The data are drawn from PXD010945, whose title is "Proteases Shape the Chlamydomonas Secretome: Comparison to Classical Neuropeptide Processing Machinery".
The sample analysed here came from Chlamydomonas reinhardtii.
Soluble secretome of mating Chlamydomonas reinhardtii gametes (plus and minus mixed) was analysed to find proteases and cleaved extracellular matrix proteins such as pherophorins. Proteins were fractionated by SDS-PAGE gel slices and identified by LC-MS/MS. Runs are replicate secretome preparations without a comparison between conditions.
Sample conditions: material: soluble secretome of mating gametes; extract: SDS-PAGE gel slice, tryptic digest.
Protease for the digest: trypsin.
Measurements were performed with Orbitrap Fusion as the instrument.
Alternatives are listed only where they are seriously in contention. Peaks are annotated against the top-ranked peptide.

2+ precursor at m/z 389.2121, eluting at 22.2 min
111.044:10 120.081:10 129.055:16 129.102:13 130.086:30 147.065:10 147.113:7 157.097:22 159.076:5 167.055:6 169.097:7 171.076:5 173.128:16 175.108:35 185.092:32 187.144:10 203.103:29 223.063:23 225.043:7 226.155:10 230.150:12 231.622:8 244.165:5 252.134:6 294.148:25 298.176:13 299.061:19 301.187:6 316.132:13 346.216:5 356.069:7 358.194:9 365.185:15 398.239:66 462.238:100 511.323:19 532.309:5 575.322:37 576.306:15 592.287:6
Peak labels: 147.113 y1 +K, 294.148 y2 +M[+15.9949], 365.185 y3 +A, 462.238 y4 +P, 231.622 y4^2+, 575.322 y5 +L, 203.103 b2 +TT, 129.102 y1-18, 130.086 y1-17, 230.150 y2-64, 301.187 y3-64, 398.239 y4-64, 511.323 y5-64, 185.092 b2-18, 298.176 b3-18, 175.108 a2, 169.097 internal-PA, 316.132 internal-PAM[+15.9949]
Candidates:
1. TTLPAM[+15.9949]K - 99%
Molecular formula: C33H60N8O11S | Precursor error: -0.7 ppm | Backbone bonds with an ion: 5 of 6 | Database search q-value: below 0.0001 | Source protein: ACT domain-containing protein (CHLRE_18g749447v5, A0A2K3CNJ5) | Precursor neutral mass: 776.410 Da | Order taken from the database: none